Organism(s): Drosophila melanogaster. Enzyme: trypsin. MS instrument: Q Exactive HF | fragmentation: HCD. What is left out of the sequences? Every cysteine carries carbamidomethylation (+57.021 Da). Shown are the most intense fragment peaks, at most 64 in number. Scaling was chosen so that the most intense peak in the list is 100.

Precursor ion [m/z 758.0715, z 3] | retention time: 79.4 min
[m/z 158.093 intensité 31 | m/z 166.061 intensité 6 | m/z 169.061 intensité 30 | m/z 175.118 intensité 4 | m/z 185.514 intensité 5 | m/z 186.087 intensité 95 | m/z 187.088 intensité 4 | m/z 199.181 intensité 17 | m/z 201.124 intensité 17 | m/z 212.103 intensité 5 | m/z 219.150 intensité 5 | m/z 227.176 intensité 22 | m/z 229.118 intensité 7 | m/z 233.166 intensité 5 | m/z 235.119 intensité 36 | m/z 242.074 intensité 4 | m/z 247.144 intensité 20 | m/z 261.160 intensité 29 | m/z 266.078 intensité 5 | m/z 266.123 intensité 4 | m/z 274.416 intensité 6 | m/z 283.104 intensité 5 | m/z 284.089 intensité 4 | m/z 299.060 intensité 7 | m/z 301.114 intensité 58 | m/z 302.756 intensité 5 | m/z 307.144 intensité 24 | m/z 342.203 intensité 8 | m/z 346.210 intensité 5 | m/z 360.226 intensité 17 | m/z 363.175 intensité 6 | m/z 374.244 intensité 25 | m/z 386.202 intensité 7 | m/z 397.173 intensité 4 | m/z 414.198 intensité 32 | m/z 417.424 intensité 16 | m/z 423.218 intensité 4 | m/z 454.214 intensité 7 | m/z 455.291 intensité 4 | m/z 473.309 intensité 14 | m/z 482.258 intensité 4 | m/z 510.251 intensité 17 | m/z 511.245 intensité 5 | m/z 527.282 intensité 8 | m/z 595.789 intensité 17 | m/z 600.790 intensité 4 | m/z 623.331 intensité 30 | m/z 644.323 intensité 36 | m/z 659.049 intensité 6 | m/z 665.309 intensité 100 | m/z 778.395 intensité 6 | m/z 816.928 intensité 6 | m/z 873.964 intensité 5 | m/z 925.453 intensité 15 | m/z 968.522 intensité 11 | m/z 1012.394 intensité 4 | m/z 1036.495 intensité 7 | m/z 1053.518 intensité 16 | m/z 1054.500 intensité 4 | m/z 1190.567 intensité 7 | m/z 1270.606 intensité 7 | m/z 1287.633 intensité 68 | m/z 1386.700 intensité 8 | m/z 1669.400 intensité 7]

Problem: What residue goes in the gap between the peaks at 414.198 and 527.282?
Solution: The step is 113.084; leucine or isoleucine (L/I) has residue mass 113.084 and matches it.

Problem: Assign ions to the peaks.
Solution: 158.093 = a2+, 169.061 = b2-NH3+, 186.087 = b2+, 199.181 = internal-IL-CO, 201.124 = internal-DI-CO, 212.103 = internal-PN, 219.150 = internal-FV-CO, 227.176 = internal-IL, 229.118 = internal-DI, 233.166 = internal-IF-CO, 235.119 = internal-PH, 247.144 = internal-FV, 261.160 = internal-IF, 266.123 = internal-HQ, 283.104 = b3-H2O+, 284.089 = b3-NH3+, 301.114 = b3+, 307.144 = y2+, 342.203 = internal-DIL, 346.210 = internal-FVV, 360.226 = internal-IFV, 363.175 = internal-PHQ, 374.244 = internal-LIF, 386.202 = a4+, 397.173 = b4-NH3+, 414.198 = b4+, 454.214 = y3+, 473.309 = internal-LIFV, 510.251 = b5-NH3+, 527.282 = b5+, 595.789 = y9++, 623.331 = internal-PHQFI, 644.323 = y10++, 665.309 = y5+, 778.395 = y6+, 816.928 = y13++, 925.453 = y7+, 1036.495 = y8-NH3+, 1053.518 = y8+, 1190.567 = y9+, 1270.606 = y10-NH3+, 1287.633 = y10+, 1386.700 = y11+

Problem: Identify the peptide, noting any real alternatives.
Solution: {"NADILIFVVPHQFIPNFCK": 0.99}

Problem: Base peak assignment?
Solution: The ion y5+ accounts for m/z 665.309: the last 5 residues (PNFCK), charge 1+.

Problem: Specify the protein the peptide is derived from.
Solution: Glycerol-3-phosphate dehydrogenase [NAD(+)], cytoplasmic (Gpdh1, P13706), residues 86 to 104.